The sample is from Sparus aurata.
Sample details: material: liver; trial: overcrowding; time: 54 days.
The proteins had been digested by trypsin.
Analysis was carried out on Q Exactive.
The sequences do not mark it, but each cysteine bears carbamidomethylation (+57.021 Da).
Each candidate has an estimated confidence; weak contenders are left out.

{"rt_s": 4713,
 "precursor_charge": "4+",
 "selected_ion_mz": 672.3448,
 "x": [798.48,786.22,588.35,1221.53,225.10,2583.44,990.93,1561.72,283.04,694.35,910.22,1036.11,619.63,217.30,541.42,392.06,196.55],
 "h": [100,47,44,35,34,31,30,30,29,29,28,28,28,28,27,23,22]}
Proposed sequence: HSLPPVTTHNMLDDSKDPILSNVR (confidence 0.60)
Measured neutral mass: 2685.350 Da
Ion assignments: b2 225.10 | y5 588.35 | y7 798.48